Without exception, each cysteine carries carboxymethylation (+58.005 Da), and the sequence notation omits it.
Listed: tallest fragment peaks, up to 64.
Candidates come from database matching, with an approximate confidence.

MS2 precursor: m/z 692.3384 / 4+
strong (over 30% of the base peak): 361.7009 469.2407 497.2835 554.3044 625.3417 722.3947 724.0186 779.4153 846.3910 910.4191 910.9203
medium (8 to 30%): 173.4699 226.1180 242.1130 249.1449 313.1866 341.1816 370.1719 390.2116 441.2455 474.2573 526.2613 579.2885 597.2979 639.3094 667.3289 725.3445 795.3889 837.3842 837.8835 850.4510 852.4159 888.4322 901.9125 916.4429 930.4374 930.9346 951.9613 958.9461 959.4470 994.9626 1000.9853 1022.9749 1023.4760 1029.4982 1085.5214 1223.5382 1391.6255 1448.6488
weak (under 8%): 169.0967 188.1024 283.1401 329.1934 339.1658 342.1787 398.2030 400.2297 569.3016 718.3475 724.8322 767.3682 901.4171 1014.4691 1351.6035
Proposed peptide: GAP(ox)GAVGAP(ox)GPAGANGDRGEAGPAGPAGPAGPR (confidence 60%); else none of these (confidence 40%)
Observed mass: 2765.324 Da
Peak assignments: 169.0967 = internal PA, 226.1180 = internal GPA, 242.1130 = b3, 249.1449 = y5++, 283.1401 = internal GPAG, 329.1934 = y3, 339.1658 = internal AP(ox)GP, 341.1816 = internal P(ox)GAV, 342.1787 = a5, 361.7009 = y8++, 370.1719 = b5, 390.2116 = y9++, 398.2030 = internal P(ox)GAVG, 400.2297 = y4, 441.2455 = a6, 469.2407 = b6, 474.2573 = y11++, 497.2835 = y5, 526.2613 = b7, 554.3044 = y6, 569.3016 = a8, 579.2885 = b8-H2O, 597.2979 = b8, 625.3417 = y7, 667.3289 = y23+++, 722.3947 = y8, 724.0186 = y25+++, 767.3682 = b10, 779.4153 = y9, 795.3889 = y18++, 837.3842 = b20-H2O++, 837.8835 = b20-NH3++, 846.3910 = b20++, 850.4510 = y10, 852.4159 = y19++, 901.4171 = b22-H2O++, 901.9125 = b22-NH3++, 910.4191 = b22++, 910.9203 = b22++ isotope, 916.4429 = y21++, 951.9613 = y22++, 958.9461 = b23++, 959.4470 = b23++ isotope, 1014.4691 = b25-NH3++, 1022.9749 = b25++, 1023.4760 = b25++ isotope, 1085.5214 = y25++

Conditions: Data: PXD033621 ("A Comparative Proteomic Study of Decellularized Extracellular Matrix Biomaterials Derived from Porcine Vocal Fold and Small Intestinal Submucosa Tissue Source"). Taxon: Sus scrofa. Sample conditions: material: vocal fold; treatment: decellularized. Digest: trypsin. MS used: Orbitrap Fusion.